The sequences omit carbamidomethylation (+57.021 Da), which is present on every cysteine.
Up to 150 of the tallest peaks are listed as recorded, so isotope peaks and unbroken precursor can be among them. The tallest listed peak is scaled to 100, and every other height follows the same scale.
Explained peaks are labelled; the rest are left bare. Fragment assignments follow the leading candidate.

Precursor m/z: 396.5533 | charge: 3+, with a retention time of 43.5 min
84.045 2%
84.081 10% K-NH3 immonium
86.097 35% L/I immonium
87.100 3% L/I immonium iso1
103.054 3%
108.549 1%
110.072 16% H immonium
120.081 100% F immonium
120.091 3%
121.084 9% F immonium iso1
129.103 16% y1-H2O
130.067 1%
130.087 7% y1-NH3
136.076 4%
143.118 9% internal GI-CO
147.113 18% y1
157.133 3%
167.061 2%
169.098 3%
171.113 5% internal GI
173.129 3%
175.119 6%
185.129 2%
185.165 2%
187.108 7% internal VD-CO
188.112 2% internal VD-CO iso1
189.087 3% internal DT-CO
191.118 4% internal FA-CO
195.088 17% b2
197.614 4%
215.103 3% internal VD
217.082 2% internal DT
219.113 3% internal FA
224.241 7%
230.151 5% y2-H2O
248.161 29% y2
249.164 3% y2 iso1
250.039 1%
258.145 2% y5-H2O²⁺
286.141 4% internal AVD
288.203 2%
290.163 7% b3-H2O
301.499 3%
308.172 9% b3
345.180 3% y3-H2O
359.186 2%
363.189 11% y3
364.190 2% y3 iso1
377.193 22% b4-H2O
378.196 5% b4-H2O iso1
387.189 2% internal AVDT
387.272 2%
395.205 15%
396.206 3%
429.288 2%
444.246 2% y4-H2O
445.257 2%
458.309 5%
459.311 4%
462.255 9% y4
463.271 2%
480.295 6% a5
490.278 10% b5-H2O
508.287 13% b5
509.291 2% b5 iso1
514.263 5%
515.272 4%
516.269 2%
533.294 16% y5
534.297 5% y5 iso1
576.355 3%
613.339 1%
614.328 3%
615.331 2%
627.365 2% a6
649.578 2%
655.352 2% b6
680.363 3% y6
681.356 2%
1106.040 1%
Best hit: HGISLFAVDTK, high
Modified residues: none | Elemental formula: C54H86N14O16 | Theoretical neutral mass: 1186.6346 Da | Intensity explained: 80% | Bonds covered: 8 of 10 | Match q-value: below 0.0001 | Organism: Streptomyces peucetius

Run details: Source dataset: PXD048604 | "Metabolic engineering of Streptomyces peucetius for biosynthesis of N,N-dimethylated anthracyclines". In terms of species, the sample is from Streptomyces peucetius subsp. caesius. For digestion, trypsin was used. How were the spectra acquired? On Q Exactive HF, using HCD.